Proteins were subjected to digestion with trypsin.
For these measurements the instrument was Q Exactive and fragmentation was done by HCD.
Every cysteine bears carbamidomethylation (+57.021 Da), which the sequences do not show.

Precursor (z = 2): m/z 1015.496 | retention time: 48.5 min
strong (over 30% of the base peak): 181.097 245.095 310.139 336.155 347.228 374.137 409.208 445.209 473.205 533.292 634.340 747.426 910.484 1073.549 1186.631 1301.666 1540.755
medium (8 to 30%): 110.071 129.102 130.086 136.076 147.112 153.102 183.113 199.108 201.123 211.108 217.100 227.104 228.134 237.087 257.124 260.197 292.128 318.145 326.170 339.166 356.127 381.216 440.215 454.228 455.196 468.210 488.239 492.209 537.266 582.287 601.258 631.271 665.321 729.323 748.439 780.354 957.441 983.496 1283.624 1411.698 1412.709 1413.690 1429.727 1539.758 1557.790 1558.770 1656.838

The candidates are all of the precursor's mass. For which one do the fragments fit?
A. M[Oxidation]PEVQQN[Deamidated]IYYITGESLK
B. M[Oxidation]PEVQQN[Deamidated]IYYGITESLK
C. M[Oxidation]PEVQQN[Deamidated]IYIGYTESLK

Final answer: A, M[Oxidation]PEVQQN[Deamidated]IYYITGESLK.

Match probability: 98%
Fragment annotation:
b3 374.14
b2 245.10
y6 634.34
y9 1073.55
y11 1301.67
b2-CH4SO 181.10
b3-CH4SO 310.14
y7 747.43
b4 473.21
y5 533.29
y8 910.48
y3 347.23
y10 1186.63
y13-NH3 1540.76
b4-CH4SO 409.21
a4 445.21
internal PE 227.10
immonium Y 136.08
y12 1429.73
y12-NH3 1412.71
internal PEV 326.17
y1 147.11
prec-CH4SO^2 983.50
y13 1557.79
b5-CH4SO 537.27
b3-H2O 356.13
b5 601.26
y1-NH3 130.09
y2 260.20
y14 1656.84
y1-H2O 129.10
internal VQ 228.13
internal IYY 440.22
internal SL-H2O 183.11
b4-H2O 455.20
b6 729.32
b8 957.44
internal PEVQ 454.23
internal PE-CO 199.11
internal QQ 257.12
b7-CH4SO 780.35
internal SL 201.12
b6-CH4SO 665.32
a2 217.10
y13-H2O 1539.76
internal PEVQQ 582.29
y12-H2O 1411.70